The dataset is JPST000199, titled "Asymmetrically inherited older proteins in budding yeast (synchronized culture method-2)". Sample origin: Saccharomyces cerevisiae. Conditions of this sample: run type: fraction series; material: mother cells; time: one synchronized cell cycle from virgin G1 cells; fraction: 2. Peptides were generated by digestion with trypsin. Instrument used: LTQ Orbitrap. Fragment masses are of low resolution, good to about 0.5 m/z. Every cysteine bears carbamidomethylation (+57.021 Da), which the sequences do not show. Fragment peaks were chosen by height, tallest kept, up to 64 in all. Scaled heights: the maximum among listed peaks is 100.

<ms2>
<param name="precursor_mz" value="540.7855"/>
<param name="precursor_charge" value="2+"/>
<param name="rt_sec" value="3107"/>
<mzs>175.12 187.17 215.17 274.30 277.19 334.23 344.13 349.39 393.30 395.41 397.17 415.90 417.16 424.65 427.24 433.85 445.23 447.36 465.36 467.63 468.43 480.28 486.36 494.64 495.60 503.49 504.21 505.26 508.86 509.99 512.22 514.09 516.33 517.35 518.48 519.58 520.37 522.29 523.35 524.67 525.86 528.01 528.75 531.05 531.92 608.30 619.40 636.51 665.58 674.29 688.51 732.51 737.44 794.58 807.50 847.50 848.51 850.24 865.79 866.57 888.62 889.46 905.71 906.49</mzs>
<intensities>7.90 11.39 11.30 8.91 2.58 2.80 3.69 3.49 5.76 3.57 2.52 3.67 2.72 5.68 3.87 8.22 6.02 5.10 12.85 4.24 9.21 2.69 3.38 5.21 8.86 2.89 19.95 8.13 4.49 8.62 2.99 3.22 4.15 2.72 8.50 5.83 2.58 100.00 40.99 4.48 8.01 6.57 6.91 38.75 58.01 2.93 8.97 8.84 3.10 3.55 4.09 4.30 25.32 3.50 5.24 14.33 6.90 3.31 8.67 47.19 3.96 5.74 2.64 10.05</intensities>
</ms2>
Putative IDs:
1. DVETNELVR[Label:13C(6)] (0.98)
Modified residues: a heavy SILAC label on R9
Elemental formula: C38[13C]6H75N13O18
Calculated mass: 1079.5554 Da
Error: +0.9 ppm
Backbone bonds with an ion: 5 of 8
Species: Saccharomyces cerevisiae
Measured neutral mass: 1079.556 Da
Stretches of unproven order: D1-V2, L7-R9
Peaks accounted for: 522.29 is y4 | 531.92 is precursor-18^2 | 866.57 is y7 | 523.35 is y4 isotope | 737.44 is y6 | 187.17 is a2 | 215.17 is b2 | 619.40 is y5-17 | 636.51 is y5 | 433.85 is y7^2 | 445.23 is b4 | 393.30 is y3 | 427.24 is b4-18 | 344.13 is b3